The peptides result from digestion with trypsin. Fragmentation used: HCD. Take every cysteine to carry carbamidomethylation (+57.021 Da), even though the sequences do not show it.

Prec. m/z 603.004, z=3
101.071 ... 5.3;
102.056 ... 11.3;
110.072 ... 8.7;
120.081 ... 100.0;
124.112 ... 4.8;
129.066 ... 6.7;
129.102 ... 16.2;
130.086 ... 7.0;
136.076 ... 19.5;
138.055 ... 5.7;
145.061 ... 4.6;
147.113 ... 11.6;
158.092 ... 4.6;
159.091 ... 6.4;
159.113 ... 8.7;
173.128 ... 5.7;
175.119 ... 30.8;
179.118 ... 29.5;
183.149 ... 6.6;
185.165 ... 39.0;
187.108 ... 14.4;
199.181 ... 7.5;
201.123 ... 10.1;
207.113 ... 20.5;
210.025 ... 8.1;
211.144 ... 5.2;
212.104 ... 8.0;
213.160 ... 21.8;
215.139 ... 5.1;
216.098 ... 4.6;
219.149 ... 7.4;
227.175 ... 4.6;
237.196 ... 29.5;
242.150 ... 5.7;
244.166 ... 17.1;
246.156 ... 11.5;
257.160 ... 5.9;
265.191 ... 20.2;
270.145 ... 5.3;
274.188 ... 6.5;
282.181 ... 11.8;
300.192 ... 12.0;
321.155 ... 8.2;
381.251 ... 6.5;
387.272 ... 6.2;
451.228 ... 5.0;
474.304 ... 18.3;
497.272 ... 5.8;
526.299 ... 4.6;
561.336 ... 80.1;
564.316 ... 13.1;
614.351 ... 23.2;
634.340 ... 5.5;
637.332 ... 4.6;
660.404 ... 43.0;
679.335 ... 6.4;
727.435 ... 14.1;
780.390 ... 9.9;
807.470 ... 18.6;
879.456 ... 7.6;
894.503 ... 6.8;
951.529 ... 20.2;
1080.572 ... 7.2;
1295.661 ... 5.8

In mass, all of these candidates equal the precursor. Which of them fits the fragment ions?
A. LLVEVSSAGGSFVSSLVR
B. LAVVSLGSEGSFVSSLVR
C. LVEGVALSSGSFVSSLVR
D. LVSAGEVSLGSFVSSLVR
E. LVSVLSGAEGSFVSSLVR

E, namely LVSVLSGAEGSFVSSLVR.

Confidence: confident, 99%
Assignments:
101.071 → internal GA-CO
102.056 → E immonium
120.081 → F immonium
129.066 → internal GA
145.061 → internal SG
158.092 → y1-NH3+
159.113 → internal VS-CO
173.128 → internal LS-CO
175.119 → y1+
185.165 → a2+
187.108 → internal VS
201.123 → internal LS
213.160 → b2+
216.098 → internal SGA
257.160 → y2-NH3+
274.188 → y2+
282.181 → b3-H2O+
300.192 → b3+
381.251 → b4-H2O+
387.272 → y3+
474.304 → y4+
561.336 → y5+
660.404 → y6+
727.435 → b8+
807.470 → y7+
894.503 → y8+
951.529 → y9+
1080.572 → y10+
1295.661 → y13+